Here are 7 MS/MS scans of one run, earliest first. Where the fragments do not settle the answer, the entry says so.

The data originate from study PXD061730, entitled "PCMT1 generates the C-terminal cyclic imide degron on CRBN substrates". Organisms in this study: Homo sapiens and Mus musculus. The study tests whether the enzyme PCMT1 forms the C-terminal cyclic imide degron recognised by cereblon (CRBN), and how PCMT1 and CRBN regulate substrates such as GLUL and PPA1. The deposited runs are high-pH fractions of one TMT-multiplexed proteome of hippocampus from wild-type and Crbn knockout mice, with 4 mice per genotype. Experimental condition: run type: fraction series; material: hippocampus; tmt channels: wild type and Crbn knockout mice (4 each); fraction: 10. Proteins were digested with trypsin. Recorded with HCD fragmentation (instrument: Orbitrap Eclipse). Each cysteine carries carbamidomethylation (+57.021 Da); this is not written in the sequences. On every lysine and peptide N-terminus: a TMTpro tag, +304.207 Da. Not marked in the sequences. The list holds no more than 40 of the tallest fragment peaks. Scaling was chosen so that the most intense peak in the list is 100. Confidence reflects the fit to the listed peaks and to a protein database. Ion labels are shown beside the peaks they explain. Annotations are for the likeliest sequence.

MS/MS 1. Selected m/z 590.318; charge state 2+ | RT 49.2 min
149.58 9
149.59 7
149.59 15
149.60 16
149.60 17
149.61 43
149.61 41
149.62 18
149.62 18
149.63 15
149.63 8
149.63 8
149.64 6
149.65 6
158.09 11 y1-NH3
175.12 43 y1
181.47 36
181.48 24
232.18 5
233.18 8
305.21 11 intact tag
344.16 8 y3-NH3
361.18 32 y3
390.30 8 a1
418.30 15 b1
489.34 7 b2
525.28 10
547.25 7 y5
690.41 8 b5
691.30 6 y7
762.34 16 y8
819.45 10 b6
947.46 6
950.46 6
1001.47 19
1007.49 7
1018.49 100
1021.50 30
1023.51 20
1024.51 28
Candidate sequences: {"LAGSGEGER": "99%"}

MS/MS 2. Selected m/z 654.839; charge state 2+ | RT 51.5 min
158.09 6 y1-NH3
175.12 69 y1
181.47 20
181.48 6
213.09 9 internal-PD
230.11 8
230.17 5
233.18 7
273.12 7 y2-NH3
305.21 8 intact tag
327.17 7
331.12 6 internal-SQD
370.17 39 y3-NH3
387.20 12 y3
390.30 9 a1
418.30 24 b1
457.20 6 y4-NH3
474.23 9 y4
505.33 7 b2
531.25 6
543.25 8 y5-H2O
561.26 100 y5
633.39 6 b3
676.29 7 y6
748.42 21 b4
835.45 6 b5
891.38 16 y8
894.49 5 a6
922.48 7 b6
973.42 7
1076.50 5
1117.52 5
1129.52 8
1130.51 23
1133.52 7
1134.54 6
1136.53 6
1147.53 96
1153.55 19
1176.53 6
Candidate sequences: {"LSQDSSPDR": "99%"}

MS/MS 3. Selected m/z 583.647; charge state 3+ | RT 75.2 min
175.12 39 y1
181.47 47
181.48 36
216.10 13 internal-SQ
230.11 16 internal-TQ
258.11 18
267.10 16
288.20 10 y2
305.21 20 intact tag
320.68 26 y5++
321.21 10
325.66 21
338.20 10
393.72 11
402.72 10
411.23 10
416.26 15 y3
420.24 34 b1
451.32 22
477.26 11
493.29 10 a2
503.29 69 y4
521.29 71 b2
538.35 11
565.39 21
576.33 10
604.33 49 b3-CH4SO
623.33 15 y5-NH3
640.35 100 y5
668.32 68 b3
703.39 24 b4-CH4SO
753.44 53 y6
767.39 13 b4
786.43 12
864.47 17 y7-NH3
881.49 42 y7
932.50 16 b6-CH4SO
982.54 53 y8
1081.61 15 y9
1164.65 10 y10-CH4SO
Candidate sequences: {"DTM(ox)VTQLHSQIR": "99%"}

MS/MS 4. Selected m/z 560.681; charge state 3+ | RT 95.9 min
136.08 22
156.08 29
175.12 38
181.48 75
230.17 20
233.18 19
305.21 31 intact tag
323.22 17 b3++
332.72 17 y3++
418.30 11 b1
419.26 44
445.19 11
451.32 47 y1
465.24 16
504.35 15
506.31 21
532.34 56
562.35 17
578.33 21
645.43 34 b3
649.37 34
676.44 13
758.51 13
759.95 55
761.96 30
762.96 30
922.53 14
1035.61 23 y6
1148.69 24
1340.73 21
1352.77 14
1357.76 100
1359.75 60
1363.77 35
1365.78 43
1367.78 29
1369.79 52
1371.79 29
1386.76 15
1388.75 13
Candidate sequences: {"LRAEIENVK": "45%"}

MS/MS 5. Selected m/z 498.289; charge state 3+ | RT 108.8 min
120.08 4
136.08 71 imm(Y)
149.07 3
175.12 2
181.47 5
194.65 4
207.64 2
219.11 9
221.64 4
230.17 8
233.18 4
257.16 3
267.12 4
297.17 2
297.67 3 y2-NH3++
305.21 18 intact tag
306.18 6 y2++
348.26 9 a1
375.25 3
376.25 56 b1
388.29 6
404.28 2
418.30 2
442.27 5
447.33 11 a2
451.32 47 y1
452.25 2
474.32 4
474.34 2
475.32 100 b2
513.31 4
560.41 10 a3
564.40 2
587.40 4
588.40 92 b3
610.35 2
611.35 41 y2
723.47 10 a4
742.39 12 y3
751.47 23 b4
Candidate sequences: {"AVLYMCK": "99%"}

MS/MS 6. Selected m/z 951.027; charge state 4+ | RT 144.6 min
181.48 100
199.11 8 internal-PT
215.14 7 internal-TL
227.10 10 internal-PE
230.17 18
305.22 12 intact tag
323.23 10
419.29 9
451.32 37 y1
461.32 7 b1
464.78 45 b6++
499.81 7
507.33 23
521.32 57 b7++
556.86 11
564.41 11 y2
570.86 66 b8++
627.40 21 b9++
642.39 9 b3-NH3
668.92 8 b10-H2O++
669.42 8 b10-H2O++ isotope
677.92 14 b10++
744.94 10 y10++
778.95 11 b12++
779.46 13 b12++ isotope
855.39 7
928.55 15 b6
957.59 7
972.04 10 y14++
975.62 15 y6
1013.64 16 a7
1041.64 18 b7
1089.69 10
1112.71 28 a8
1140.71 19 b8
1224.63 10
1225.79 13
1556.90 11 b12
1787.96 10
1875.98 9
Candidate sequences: {"RPTPATLVLTSDQSSPEIDEDRIPNSLLK": "90%"}

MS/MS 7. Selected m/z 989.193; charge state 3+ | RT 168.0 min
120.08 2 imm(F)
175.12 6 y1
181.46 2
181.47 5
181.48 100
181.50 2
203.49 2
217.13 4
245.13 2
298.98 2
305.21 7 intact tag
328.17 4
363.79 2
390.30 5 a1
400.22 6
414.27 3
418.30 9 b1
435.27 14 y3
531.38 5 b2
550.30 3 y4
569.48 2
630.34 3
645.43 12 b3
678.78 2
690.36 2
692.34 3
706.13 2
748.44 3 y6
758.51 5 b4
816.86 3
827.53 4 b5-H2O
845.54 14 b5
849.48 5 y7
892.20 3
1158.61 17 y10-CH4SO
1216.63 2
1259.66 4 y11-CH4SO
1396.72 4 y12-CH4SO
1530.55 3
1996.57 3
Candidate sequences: {"ILNLSPFTVTDHTPM(ox)ETVVDIFR": "90%"}